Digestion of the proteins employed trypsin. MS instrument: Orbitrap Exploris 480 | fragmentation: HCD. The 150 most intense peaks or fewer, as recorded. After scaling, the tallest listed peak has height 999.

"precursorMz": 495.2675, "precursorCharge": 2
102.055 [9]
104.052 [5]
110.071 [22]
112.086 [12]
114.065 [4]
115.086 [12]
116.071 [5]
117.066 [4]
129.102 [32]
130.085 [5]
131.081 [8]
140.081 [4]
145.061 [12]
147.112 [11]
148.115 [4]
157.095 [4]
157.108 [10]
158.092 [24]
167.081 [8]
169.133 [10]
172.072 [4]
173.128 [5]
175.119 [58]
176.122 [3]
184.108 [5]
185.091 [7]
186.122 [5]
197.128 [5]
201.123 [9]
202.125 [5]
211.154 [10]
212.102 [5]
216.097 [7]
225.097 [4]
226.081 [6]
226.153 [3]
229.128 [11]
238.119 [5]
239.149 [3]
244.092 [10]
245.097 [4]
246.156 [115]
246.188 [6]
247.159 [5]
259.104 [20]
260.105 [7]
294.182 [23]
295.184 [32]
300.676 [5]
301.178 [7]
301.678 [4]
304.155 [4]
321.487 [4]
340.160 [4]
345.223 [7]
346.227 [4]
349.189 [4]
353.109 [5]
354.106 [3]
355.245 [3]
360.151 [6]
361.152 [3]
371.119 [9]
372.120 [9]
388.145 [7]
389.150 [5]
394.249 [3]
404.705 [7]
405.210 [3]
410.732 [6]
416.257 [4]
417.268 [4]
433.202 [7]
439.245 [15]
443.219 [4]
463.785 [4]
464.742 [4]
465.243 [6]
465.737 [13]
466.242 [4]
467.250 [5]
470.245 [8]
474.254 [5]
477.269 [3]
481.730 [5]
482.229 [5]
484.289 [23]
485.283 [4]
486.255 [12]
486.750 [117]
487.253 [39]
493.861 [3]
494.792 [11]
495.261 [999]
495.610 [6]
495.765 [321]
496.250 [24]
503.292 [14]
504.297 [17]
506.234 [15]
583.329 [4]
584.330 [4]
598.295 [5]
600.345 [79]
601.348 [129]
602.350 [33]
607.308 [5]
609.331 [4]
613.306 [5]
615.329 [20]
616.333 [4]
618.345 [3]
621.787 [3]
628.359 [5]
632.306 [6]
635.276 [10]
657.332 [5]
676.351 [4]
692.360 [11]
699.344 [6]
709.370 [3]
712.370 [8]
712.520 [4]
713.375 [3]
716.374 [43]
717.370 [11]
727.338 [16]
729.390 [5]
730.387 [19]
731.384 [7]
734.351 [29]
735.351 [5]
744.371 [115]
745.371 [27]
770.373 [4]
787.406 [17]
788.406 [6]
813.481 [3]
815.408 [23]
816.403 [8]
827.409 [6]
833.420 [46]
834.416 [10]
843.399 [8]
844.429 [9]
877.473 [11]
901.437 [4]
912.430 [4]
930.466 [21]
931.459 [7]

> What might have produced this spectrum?
RVVEMEAR
Posterior probability: 0.90
Close rivals: none

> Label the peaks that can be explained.
175.119 = y(1); 246.156 = y(2); 506.234 = y(4); 635.276 = y(5); 734.351 = y(6); 833.420 = y(7); 355.245 = b(3); 484.289 = b(4); 615.329 = b(5); 744.371 = b(6); 815.408 = b(7); 157.108 = y(1)-18; 158.092 = y(1)-17; 229.128 = y(2)-17; 239.149 = b(2)-17; 727.338 = b(6)-17; 716.374 = a(6); 486.255 = precursor-18^2; 486.750 = precursor-17^2; 495.261 = precursor^2; 102.055 = imm(E); 104.052 = imm(M); 112.086 = imm(R-17); 176.122 = y(1)+i; 247.159 = y(2)+i; 487.253 = precursor-17^2+i; 495.765 = precursor^2+i; 616.333 = b(5)+i; 735.351 = y(6)+i; 745.371 = b(6)+i; 834.416 = y(7)+i
Further peaks fit a co-eluting peptide: SGNEPSAGIR [z=2] - 145.061 = b(2); 259.104 = b(3); 345.223 = y(3); 388.145 = b(4); 503.292 = y(5); 600.345 = y(6); 729.390 = y(7)